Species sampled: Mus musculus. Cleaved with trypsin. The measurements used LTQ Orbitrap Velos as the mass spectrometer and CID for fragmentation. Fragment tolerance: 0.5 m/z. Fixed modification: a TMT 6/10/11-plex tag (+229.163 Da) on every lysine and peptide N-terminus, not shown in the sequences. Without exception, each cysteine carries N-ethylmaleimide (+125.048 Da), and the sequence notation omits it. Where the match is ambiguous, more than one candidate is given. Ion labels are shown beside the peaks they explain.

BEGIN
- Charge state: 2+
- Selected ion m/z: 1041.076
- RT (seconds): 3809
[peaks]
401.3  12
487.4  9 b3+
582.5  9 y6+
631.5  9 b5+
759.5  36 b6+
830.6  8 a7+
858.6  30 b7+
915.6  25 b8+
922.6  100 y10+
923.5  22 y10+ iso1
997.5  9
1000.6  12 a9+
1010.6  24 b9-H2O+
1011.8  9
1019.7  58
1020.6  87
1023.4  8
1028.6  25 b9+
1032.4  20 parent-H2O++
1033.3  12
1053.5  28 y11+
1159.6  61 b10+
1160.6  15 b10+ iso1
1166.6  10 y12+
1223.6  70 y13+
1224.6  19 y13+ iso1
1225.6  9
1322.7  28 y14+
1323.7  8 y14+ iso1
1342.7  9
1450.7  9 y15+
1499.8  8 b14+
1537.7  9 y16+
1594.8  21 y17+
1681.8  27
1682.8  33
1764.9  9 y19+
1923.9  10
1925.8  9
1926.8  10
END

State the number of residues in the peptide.
It contains 20 residues.

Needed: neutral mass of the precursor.
2080.137 Da, which is the difference m/z − 1.00728 multiplied by 2.

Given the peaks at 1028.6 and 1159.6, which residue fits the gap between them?
A difference of 131.0 is observed; it matches methionine (M), residue mass 131.0.

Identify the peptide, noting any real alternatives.
SGLGSQVGLMPGSVGPVGPR (99%)

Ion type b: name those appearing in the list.
b3, b5, b6, b7, b8, b9, b10 and b14.

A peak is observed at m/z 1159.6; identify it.
Peak at m/z 1159.6, assigned b10+: the first 10 residues (SGLGSQVGLM), charge 1+.

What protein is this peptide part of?
Collagen alpha-2(V) chain (Col5a2, Q3U962), residues 200 to 219.

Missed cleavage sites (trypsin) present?
No site was missed.